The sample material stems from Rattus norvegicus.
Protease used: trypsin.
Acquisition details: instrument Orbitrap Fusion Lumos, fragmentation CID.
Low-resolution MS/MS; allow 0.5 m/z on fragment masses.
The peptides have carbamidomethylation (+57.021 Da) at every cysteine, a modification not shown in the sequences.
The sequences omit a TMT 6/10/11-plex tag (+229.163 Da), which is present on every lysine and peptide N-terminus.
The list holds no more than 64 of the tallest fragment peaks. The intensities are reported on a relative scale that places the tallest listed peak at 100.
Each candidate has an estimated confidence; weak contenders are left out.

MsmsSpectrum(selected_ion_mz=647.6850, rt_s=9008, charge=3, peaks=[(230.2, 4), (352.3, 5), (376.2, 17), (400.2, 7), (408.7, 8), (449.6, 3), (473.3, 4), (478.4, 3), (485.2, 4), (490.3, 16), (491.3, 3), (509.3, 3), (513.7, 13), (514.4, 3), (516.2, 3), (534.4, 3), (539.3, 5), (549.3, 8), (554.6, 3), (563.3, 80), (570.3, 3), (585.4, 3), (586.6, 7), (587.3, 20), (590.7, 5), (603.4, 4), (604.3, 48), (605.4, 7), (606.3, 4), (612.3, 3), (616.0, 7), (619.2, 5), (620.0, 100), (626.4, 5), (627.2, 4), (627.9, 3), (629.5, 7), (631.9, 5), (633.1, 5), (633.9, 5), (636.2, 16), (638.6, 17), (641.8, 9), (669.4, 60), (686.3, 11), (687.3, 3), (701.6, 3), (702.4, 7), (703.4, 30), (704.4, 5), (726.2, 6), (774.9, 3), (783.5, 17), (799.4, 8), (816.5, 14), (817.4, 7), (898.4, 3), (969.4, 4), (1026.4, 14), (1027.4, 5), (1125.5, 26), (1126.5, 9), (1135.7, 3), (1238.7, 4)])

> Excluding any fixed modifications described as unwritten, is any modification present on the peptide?
Nope.

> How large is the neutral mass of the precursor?
With 1.00728 as the proton mass, (m/z − 1.00728) × 3 = 1940.033 Da.

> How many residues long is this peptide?
13 residues long.

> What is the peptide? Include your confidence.
YFEDNAGVIVNNK, 0.99

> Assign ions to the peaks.
352.3 y4^2; 376.2 y1; 408.7 y5^2; 473.3 y2-NH3; 485.2 b6^2; 490.3 y2; 491.3 y2 isotope; 513.7 b7^2; 563.3 b8^2; 587.3 y3-NH3; 604.3 y3; 605.4 y3 isotope; 620.0 b9^2; 627.9 y10-H2O^2; 641.8 precursor-H2O^3; 669.4 b3 or b10^2; 686.3 y4-NH3; 687.3 y4-NH3 isotope; 703.4 y4; 704.4 y4 isotope; 783.5 b12^2; 799.4 y5-NH3; 816.5 y5; 817.4 y5 isotope; 898.4 b5; 969.4 b6; 1026.4 b7; 1027.4 b7 isotope; 1125.5 b8; 1126.5 b8 isotope; 1238.7 b9

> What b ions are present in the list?
b5, b6, b7, b8, b9 and b12.

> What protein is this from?
Large ribosomal subunit protein uL14 (Rpl23, P62832), residues 97 to 109; number of other genes with the same peptide: 1.

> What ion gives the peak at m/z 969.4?
The signal at m/z 969.4 corresponds to b6, namely the first 6 residues (YFEDNA), charge 1+.

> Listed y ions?
y1, y2, y3, y4 and y5.